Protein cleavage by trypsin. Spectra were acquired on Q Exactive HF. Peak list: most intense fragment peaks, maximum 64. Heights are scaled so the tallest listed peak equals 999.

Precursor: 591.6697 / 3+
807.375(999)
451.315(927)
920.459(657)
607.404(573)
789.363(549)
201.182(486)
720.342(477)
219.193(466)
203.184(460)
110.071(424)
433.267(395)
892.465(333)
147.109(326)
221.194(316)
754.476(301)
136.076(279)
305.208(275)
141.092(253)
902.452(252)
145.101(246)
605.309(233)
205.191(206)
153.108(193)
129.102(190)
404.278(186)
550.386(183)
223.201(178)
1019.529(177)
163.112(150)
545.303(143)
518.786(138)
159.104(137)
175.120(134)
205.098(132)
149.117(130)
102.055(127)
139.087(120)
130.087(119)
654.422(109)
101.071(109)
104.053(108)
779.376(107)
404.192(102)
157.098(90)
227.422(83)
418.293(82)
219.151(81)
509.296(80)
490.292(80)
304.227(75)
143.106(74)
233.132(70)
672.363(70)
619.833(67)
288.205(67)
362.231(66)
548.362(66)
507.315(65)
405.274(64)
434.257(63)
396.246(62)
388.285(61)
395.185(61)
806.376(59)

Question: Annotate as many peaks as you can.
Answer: immonium Q at 101.071; internal-GV-CO at 129.102; internal-GV at 157.098; internal-FG at 205.098; a1 at 405.274; b1 at 433.267; y1 at 451.315; b2 at 490.292; y2 at 550.386; b3 at 605.309; y3 at 607.404; b4 at 720.342; y4 at 754.476; a5 at 779.376; b5-H2O at 789.363; b5 at 807.375; a6 at 892.465; b6-H2O at 902.452; b6 at 920.459; b7 at 1019.529

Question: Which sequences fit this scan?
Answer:
  [iTRAQ8plex]-QGDDSLVFGVK[iTRAQ8plex], confident, 99%

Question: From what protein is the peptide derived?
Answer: DNA-directed RNA polymerase subunit beta (POLR1B, A0A8C2S0V3), residues 787 to 797.